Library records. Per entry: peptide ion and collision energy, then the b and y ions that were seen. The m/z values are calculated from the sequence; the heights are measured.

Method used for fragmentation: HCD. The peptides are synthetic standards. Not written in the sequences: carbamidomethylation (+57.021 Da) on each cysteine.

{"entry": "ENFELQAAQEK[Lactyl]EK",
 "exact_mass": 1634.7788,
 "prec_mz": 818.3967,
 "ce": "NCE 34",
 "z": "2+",
 "ms2": [[147.113, 330, "y1"], [244.093, 856, "b2"], [276.155, 157, "y2"], [391.161, 378, "b3"], [476.271, 408, "y3"], [520.204, 178, "b4"], [605.314, 346, "y4"], [733.373, 272, "y5"], [804.410, 722, "y6"], [875.447, 999, "y7"], [1003.505, 543, "y8"], [1116.589, 711, "y9"], [1245.632, 248, "y10"], [1392.701, 194, "y11"]]}

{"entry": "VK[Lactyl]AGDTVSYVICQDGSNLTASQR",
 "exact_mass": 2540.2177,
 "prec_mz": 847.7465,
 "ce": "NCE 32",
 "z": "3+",
 "ms2": [[175.119, 999, "y1"], [300.192, 419, "b2"], [303.178, 213, "y2"], [322.666, 19, "b6++"], [371.229, 148, "b3"], [372.200, 60, "b7++"], [390.210, 641, "y3"], [415.716, 81, "b8++"], [428.250, 23, "b4"], [461.247, 365, "y4"], [467.241, 27, "y9++"], [497.248, 30, "b9++"], [543.277, 153, "b5"], [546.782, 43, "b10++"], [562.294, 579, "y5"], [603.324, 75, "b11++"], [644.325, 156, "b6"], [743.393, 153, "b7"], [774.875, 16, "y14++"], [789.421, 155, "y7"], [830.425, 319, "b8"], [876.453, 287, "y8"], [933.475, 376, "y9"], [933.931, 33, "b17++"], [949.457, 32, "y17++"], [993.489, 117, "b9"], [999.981, 16, "y18++"], [1048.502, 705, "y10"], [1076.515, 21, "b20++"], [1092.557, 43, "b10"], [1176.560, 545, "y11"]]}

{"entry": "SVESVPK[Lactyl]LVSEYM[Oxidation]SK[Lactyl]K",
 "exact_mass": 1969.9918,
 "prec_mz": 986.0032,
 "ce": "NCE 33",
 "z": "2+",
 "ms2": [[147.113, 820, "y1"], [187.108, 838, "b2"], [316.150, 333, "b3"], [403.182, 452, "b4"], [744.360, 246, "y5"], [960.434, 357, "y7"], [1059.503, 245, "y8"], [1172.587, 236, "y9"], [1469.756, 999, "y11"]]}

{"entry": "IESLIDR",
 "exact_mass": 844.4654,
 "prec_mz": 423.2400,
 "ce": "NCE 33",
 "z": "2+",
 "ms2": [[175.119, 999, "y1"], [243.134, 184, "b2"], [290.146, 70, "y2"], [330.166, 51, "b3"], [403.230, 125, "y3"], [443.250, 39, "b4"], [516.314, 333, "y4"], [556.334, 17, "b5"], [603.346, 841, "y5"], [671.361, 24, "b6"], [732.389, 459, "y6"]]}

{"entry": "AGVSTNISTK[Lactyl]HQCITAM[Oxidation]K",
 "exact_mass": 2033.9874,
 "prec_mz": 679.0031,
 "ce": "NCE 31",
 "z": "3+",
 "ms2": [[129.066, 109, "b2"], [147.113, 152, "y1"], [228.134, 552, "b3"], [294.148, 385, "y2"], [315.166, 331, "b4"], [365.185, 999, "y3"], [416.214, 175, "b5"], [466.233, 408, "y4"], [643.341, 113, "b7"], [648.831, 553, "b12++"], [739.348, 126, "y6"], [867.406, 369, "y7"], [904.438, 144, "y15++"], [944.948, 53, "b17++"]]}